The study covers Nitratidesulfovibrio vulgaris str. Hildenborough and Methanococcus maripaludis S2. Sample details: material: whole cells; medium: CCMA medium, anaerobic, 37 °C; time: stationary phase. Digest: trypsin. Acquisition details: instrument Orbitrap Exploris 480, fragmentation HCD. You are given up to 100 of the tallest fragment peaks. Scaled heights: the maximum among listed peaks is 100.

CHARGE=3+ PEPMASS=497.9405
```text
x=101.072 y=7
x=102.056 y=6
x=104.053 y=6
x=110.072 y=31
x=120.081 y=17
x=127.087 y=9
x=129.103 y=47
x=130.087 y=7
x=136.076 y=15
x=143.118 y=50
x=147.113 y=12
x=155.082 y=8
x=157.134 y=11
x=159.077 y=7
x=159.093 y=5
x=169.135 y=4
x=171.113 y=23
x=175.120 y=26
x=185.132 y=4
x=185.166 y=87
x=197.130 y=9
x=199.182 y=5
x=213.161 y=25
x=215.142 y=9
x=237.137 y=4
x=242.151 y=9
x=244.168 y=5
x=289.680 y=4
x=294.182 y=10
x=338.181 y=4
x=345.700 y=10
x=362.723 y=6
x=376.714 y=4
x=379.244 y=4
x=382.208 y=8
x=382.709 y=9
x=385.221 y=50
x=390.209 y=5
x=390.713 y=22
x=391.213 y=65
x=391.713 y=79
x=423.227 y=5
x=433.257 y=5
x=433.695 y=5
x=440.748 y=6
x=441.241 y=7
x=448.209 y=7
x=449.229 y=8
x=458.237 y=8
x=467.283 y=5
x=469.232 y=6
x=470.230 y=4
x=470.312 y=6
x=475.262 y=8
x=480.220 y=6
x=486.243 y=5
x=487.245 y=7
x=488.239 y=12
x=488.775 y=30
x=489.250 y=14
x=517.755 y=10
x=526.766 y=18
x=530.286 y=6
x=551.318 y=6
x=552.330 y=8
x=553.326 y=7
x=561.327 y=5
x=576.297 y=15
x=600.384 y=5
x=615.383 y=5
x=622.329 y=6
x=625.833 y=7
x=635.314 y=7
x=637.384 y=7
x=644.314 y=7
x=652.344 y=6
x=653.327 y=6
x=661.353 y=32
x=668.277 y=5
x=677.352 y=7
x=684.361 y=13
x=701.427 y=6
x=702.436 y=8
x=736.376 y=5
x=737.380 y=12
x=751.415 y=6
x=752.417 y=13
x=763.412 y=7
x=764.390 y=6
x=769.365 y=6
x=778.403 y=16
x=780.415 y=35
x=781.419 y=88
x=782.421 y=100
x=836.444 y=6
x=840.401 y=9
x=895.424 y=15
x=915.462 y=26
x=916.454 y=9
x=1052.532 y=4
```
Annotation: a2 at 143.118 | y11++ at 661.353 | immonium H at 110.072 | y7 at 915.462 | y1 at 175.120 | b2 at 171.113 | y8++ at 526.766 | immonium F at 120.081 | y6 at 778.403 | y9++ at 576.297 | y8-H2O++ at 517.755 | b3 at 242.151 | y7++ at 458.237 | y7-H2O++ at 449.229 | y5 at 677.352 | y10++ at 625.833 | y4 at 530.286 | y11-H2O++ at 652.344 | y8 at 1052.532
Proposed peptides:
  GLAVVHHTFFAHR [secure, 99%]
Mods: none | Formula: C70H102N22O15 | Precursor mass error: +6.8 ppm | Share of listed intensity explained: 22% | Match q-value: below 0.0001 | Neutral mass: 1490.800 Da